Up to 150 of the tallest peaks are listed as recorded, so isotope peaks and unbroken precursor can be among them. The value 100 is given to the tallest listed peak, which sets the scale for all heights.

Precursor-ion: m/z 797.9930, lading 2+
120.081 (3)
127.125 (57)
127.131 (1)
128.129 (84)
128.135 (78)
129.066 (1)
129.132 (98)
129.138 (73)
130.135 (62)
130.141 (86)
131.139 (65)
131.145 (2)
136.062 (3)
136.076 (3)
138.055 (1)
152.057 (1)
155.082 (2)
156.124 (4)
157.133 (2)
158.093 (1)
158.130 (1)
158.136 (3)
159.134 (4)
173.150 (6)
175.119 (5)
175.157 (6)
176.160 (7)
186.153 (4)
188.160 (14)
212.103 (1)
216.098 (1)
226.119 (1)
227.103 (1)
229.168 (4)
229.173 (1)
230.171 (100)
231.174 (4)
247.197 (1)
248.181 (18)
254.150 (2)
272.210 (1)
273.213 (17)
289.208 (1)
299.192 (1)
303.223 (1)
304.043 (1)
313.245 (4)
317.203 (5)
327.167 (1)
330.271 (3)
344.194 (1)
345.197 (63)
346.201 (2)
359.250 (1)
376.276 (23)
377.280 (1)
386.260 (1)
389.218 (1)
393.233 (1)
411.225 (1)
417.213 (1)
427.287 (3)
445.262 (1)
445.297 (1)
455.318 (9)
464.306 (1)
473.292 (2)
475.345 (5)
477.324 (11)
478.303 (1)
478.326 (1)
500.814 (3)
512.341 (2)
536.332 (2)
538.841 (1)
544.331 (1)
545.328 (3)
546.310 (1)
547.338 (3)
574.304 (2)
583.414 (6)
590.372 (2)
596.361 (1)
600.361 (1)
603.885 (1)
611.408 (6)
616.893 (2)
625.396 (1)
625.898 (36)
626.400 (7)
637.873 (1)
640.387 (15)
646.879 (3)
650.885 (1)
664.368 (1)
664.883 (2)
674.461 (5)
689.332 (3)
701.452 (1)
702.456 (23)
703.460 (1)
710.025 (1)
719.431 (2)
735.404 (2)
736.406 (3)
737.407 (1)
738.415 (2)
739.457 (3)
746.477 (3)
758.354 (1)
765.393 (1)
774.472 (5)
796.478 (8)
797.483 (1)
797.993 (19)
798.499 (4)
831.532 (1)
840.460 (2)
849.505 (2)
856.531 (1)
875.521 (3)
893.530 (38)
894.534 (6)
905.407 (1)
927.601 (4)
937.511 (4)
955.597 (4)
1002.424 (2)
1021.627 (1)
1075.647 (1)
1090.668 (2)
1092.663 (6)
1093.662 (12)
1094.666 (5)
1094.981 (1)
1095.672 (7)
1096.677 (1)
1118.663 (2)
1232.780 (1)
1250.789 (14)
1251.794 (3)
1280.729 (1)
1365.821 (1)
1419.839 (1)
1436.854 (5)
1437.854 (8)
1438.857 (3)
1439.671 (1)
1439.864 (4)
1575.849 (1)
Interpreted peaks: 376.276 y1 +K[TMT6plex], 477.324 y2 +T, 640.387 y3 +Y, 739.457 y4 +V, 893.530 y6 +PG, 1250.789 y7 +K[TMT6plex], 625.898 y7^2, 345.197 b1 +[TMT6plex]-N[Deamidated], 702.456 b2 +K[TMT6plex], 856.531 b4 +PG, 955.597 b5 +V, 478.303 b5^2, 1118.663 b6 +Y, 359.250 y1-NH3, 875.521 y6-H2O, 1232.780 y7-H2O, 616.893 y7-H2O^2, 317.203 a1, 674.461 a2, 927.601 a5, 1090.668 a6, 797.993 prec^2, 155.082 int PG, 254.150 int PGV, 417.213 int PGVY, 455.318 int K[TMT6plex]P, 512.341 int K[TMT6plex]PG, 611.408 int K[TMT6plex]PGV, 136.076 Imm-Y, 230.171 whole tag, 127.125 tag reporter, 127.131 tag reporter, 128.129 tag reporter, 128.135 tag reporter, 129.132 tag reporter, 129.138 tag reporter, 130.135 tag reporter, 130.141 tag reporter, 131.139 tag reporter, 131.145 tag reporter, 231.174 whole tag M+1, 346.201 b1 M+1, 377.280 y1 M+1, 478.326 y2 M+1, 626.400 y7^2 M+1, 703.460 b2 M+1, 798.499 prec^2 M+1, 894.534 y6 M+1, 1251.794 y7 M+1
Putative peptide: [TMT6plex]-N[Deamidated]K[TMT6plex]PGVYTK[TMT6plex]
Match confidence: 99%
Mods: a TMT 6/10/11-plex tag on the N-terminus, deamidation on N1, a TMT 6/10/11-plex tag on K2 and a TMT 6/10/11-plex tag on K8 | Chemical formula: C65[13C]12H126N13[15N]3O19 | Error: +1.0 ppm | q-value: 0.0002 | Neutral mass: 1593.971 Da

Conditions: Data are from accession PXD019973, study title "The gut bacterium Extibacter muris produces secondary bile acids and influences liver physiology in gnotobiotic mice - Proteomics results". The sample was prepared from Mus musculus. Sample conditions: material: liver. Proteins were subjected to digestion with trypsin. Acquired on Q Exactive HF.